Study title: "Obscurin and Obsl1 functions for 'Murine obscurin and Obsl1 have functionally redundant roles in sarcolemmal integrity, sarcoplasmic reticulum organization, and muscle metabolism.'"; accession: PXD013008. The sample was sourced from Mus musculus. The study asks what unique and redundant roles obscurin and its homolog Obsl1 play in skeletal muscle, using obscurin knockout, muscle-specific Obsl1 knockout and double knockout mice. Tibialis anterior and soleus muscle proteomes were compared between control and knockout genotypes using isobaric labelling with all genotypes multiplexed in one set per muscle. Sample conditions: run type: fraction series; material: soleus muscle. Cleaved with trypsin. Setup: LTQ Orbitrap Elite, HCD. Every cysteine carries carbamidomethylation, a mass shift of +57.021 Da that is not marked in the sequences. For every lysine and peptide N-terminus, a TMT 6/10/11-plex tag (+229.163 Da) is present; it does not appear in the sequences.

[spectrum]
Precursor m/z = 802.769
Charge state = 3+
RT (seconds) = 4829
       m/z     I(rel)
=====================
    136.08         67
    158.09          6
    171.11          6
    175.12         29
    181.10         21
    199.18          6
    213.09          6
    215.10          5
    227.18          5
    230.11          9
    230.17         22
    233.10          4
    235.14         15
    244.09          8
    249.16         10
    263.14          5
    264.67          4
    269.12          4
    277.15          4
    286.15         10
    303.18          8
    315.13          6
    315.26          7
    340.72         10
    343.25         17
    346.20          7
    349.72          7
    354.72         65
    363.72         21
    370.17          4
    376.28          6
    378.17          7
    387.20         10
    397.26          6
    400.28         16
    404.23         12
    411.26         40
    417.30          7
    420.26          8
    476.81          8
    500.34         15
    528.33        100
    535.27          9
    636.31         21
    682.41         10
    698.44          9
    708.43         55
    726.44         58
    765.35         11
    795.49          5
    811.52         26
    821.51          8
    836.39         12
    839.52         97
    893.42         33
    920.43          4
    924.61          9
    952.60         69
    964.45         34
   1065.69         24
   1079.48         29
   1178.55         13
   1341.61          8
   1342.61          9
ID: IGQPTLLLYVDAGAETMTQR (0.99)
Mods: only the fixed ones
Formula: C103[13C]4H177N26[15N]O33S
Calculated mass: 2405.2827 Da
Share of listed intensity explained: 79%
Protein's organism: Mus musculus
Neutral mass: 2405.285 Da
Order not fixed by the main ion series: P4-T5
Assigned peaks: y1 at 175.12, y2 at 303.18, y3 at 404.23, y4 at 535.27, y5 at 636.31, y6 at 765.35, y7 at 836.39, y8 at 893.42, y9 at 964.45, y10 at 1079.48, y11 at 1178.55, y12 at 1341.61, b1 at 343.25, b2 at 400.28, b3 at 528.33, b5 at 726.44, b6 at 839.52, b7 at 952.60, b8 at 1065.69, y1-NH3 at 158.09, y2-NH3 at 286.15, y3-NH3 at 387.20, b5-H2O at 708.43, b6-H2O at 821.51, a1 at 315.26, a3 at 500.34, a5 at 698.44, a6 at 811.52, a7 at 924.61, int LL-CO at 199.18, int VD at 215.10, int LL at 227.18, int TQ at 230.11, int TM at 233.10, int YV-CO at 235.14, int DAG at 244.09, int LY-CO at 249.16, int YV at 263.14, int LY at 277.15, int DAGA at 315.13, int YVD at 378.17, imm. Y at 136.08, cleaved tag at 230.17, y12 M+1 at 1342.61